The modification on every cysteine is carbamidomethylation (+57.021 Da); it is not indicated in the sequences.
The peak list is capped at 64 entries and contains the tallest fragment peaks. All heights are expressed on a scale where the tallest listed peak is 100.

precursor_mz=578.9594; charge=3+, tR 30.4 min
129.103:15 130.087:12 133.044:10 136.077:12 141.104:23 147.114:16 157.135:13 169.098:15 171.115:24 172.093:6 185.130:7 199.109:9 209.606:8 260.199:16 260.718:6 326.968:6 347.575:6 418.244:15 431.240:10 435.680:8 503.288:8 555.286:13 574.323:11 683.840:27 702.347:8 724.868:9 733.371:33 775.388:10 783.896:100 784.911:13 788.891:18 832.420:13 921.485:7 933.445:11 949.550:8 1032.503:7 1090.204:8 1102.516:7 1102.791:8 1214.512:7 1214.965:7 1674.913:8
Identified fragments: 147.11 y1, 260.20 y2, 503.29 y4, 574.32 y5, 683.84 y11 2+, 733.37 y12 2+, 783.90 y13 2+, 832.42 y14 2+, 555.29 y14 3+, 169.10 b2, 129.10 y1-H2O, 130.09 y1-NH3, 724.87 y12-NH3 2+, 775.39 y13-NH3 2+, 141.10 a2, 171.12 int PT-CO, 199.11 int PT, 136.08 imm Y
Suggested sequence: APTVSREEQYADQLK
ID confidence: 99%
Also possible: nothing close
Modified residues: none
Molecular formula: C74H119N21O27
Precursor mass error: -1.2 ppm
Explained intensity: 63%
From protein: Coatomer subunit gamma (LOC113493971, A0A7E5VHV3)
Organism: Trichoplusia ni
Residues whose order the peaks leave open: S5-Y10, D12-Q13

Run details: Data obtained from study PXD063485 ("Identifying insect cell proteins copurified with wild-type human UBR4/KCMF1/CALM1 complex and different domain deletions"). Organism(s): Trichoplusia ni. The sample: strain: High Five cells; material: purified recombinant human UBR4/KCMF1/CALM1 complex with copurified insect proteins; extract: HisTrap affinity and size-exclusion purification. Proteins were subjected to digestion with trypsin. Mass spectrometer Orbitrap Exploris 480, fragmentation HCD.